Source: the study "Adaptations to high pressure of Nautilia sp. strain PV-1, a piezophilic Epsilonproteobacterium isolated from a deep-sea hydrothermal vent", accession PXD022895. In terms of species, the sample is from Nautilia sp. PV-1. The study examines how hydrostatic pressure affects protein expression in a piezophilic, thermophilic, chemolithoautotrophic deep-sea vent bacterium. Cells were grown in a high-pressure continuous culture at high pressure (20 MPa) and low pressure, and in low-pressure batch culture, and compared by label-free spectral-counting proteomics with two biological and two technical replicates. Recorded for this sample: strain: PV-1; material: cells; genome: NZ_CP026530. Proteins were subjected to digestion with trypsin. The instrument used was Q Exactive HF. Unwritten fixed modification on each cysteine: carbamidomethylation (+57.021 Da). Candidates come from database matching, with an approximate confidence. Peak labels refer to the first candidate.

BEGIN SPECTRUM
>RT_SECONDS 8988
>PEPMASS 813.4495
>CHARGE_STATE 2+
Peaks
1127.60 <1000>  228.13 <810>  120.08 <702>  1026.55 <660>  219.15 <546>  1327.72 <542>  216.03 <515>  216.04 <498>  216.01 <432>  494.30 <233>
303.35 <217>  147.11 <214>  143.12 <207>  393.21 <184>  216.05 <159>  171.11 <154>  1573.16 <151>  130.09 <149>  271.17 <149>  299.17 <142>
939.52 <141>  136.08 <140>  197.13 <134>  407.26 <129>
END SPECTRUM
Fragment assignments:
m/z 120.08: immonium F
m/z 130.09: y1-NH3
m/z 143.12: a2
m/z 147.11: y1
m/z 171.11: b2
m/z 228.13: b3
m/z 271.17: a4
m/z 299.17: b4
m/z 407.26: y3
m/z 494.30: y4
m/z 939.52: y8
m/z 1026.55: y9
m/z 1127.60: y10
m/z 1327.72: y12
Match: GLGASLTSFNALSFLK
Certainty: high
Precursor error: +1.2 ppm; Explained intensity: 64%; Backbone bonds with an ion: 9 of 15